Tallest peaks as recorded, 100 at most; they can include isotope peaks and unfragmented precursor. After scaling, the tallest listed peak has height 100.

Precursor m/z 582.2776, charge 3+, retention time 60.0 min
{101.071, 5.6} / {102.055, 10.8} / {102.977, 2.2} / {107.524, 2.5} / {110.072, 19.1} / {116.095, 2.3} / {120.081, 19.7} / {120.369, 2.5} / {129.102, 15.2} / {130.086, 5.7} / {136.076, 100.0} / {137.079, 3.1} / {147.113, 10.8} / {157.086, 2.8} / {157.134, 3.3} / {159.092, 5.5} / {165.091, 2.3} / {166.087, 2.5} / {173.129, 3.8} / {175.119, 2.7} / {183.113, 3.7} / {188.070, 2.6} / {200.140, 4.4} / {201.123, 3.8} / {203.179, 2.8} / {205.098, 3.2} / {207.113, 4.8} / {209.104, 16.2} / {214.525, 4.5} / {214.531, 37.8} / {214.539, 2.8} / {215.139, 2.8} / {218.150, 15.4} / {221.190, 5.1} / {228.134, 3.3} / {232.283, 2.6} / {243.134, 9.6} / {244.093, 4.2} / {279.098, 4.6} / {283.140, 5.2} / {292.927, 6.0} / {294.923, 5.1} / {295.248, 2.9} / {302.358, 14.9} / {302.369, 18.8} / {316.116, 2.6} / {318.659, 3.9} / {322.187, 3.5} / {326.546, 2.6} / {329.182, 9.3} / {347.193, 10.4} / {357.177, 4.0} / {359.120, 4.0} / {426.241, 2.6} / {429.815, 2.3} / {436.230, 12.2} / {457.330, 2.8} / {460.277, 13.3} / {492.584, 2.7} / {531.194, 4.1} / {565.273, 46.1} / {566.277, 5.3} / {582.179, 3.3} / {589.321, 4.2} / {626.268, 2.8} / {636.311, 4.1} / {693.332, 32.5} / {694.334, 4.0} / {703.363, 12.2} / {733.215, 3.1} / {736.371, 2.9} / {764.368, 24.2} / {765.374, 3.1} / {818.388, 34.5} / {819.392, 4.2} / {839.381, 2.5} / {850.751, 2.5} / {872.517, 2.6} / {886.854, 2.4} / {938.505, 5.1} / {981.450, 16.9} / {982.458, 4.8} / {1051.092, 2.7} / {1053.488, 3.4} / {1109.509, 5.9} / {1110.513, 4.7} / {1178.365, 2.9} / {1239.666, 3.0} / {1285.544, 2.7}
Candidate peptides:
#1 HAINEAGAYDNEIEAK (confidence 99%)
Modifications: none; Chemical formula: C74H113N21O28; Error: +2.6 ppm; Share of listed intensity explained: 69%; From protein: ATP synthase subunit alpha 2 (atpA2, Q5ZR99); Taxon: Legionella pneumophila; Specificity: one end was not made by the enzyme; Stretches of unproven order: H1-A2
Peak assignments:
imm(E) 102.055
imm(H) 110.072
y1-H2O+ 129.102
y1-NH3+ 130.086
imm(Y) 136.076
imm(Y) iso1 137.079
y1+ 147.113
y2-H2O+ 200.140
y2-NH3+ 201.123
b2+ 209.104
internal-EI-CO 215.139
y2+ 218.150
internal-IN 228.134
internal-EI 243.134
internal-NE 244.093
internal-YD 279.098
b5++ 283.140
b6++ 318.659
b3+ 322.187
y3-H2O+ 329.182
y3+ 347.193
internal-INE 357.177
internal-DNE 359.120
b4+ 436.230
y4+ 460.277
b5+ 565.273
b5+ iso1 566.277
y5+ 589.321
b6+ 636.311
b7+ 693.332
b7+ iso1 694.334
y6+ 703.363
a8+ 736.371
b8+ 764.368
b8+ iso1 765.374
y7+ 818.388
y7+ iso1 819.392
y8+ 981.450
y8+ iso1 982.458
y10+ 1109.509
y10+ iso1 1110.513
b12+ 1285.544

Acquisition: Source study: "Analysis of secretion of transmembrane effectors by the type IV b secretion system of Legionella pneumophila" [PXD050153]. Organism: Legionella pneumophila. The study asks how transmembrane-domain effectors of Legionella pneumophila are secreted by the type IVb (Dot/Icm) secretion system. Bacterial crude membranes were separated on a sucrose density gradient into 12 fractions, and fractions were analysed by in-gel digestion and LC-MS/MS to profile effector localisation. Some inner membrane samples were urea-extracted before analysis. The protease here was trypsin. Spectra from Q Exactive, fragmentation method HCD.